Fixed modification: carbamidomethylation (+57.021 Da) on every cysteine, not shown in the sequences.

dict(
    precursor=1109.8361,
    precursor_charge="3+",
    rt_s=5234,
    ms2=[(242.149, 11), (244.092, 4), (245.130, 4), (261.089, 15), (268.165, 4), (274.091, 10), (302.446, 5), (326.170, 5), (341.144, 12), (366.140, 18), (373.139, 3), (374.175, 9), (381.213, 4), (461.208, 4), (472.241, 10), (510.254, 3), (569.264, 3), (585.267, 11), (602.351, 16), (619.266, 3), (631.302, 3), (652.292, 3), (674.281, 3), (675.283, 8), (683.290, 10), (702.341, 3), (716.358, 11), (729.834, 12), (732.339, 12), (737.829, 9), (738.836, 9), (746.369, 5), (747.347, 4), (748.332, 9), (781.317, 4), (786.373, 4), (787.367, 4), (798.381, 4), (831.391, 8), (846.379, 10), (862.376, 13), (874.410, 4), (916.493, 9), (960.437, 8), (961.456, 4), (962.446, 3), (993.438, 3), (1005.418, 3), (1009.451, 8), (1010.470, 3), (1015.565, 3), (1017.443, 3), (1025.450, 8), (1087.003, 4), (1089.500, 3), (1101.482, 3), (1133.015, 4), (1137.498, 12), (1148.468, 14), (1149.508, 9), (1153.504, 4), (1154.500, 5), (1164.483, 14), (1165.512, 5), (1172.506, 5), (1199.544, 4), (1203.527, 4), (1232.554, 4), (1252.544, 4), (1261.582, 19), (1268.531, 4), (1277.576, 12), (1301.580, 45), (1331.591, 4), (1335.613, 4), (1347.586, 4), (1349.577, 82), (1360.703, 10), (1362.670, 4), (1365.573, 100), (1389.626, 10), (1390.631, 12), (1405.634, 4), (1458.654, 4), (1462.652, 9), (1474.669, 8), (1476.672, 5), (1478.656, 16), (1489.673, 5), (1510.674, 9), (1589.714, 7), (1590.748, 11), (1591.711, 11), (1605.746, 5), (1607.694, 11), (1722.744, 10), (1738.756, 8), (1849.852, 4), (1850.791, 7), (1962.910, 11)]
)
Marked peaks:
381.21: y3
585.27: y5
748.33: y6
862.38: y7
1025.45: y8
1153.50: y9
1268.53: y10
1365.57: y11
683.29: y11^2+
1478.66: y12
1607.69: y13
1738.76: y14
472.24: b4
716.36: b6
831.39: b7
960.44: b8
1017.44: b9
1261.58: b11
631.30: b11^2+
1389.63: b12
1476.67: b13
738.84: b13^2+
1849.85: b16
1962.91: b17
798.38: y7-CH4SO
1089.50: y9-CH4SO
1301.58: y11-CH4SO
1347.59: y11-H2O
674.28: y11-H2O^2+
1589.71: y13-H2O
1591.71: y27-NH3^2+
341.14: b3-H2O
1458.65: b13-H2O
729.83: b13-H2O^2+
786.37: b14-H2O^2+
326.17: int LPD
374.18: int LME
461.21: int SLME
781.32: int PDQYNY
1154.50: y9 isotope
1390.63: b12 isotope
Peptide candidates: {"KDDIMLDEGMLQSLMELPDQYNYGM(+15.99)YAK": 0.99}
PTMs: oxidation on M25; Molecular formula: C144H223N33O49S4; Theoretical neutral mass: 3326.4855 Da; Precursor mass error: +0.3 ppm; Intensity explained: 49%; Protein match: Complement component C8 alpha chain (C8A, P07357); Position in protein: 305-332; Organism: Homo sapiens; Measured neutral mass: 3326.486 Da; Order not fixed by the main ion series: K1-I4, M5-L6, M10-L11, G24-M25, Y26-K28

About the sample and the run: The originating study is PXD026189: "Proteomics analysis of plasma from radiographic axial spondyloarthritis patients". Sample: Homo sapiens. The protease used was trypsin. Instrument | Q Exactive HF.